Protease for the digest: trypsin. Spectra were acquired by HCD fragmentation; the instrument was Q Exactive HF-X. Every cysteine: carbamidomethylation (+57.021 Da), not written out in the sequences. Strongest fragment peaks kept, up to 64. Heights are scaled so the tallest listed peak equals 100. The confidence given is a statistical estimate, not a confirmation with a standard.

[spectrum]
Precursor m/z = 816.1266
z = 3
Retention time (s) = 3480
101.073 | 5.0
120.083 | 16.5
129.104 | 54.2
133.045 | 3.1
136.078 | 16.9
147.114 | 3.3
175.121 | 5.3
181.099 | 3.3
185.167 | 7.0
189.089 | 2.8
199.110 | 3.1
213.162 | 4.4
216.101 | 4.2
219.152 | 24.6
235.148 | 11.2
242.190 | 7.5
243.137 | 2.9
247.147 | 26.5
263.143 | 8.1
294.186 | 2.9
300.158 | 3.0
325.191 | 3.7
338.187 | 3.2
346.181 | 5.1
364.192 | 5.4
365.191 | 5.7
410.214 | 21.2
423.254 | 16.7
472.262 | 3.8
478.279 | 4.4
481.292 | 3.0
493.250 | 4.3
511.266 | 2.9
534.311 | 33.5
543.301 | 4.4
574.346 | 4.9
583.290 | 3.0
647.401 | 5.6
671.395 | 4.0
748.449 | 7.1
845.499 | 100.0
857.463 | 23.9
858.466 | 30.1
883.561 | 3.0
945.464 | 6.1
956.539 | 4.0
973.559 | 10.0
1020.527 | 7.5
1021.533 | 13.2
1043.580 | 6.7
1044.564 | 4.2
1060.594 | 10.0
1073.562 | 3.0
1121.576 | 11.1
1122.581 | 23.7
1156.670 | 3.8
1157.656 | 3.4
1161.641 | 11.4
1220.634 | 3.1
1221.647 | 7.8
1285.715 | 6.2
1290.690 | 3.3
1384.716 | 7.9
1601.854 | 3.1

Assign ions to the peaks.
175.121  y1 +R
338.187  y2 +Y
534.311  y4 +PV
647.401  y5 +L
748.449  y6 +T
845.499  y7 +P
423.254  y7(2+)
973.559  y8 +Q
1060.594  y9 +S
1161.641  y10 +T
1290.690  y11 +E
213.162  b2 +VL
1043.580  b10
1156.670  b11 +L
1285.715  b12 +E
1601.854  b15 +TSQ
956.539  y8-NH3
478.279  y8-H2O(2+)
185.167  a2
181.099  internal PT-H2O
189.089  internal TS
199.110  internal PT
216.101  internal SQ
235.148  internal VY-CO
242.190  internal LK
243.137  internal LE
263.143  internal VY
325.191  internal PGGL
472.262  internal PGGLF
543.301  internal PGGLFA
101.073  imm Q
120.083  imm F
133.045  imm C(cam)
136.078  imm Y

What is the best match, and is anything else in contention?
* VLKPGGLFACLETSQPTLPVYR: 99%
Probably co-isolated: FVYVTYPADWLQK [z=2] - y1 147.114, b2 247.147, b3 410.214, y4 574.346, y7 857.463, y8 1020.527, y9 1121.576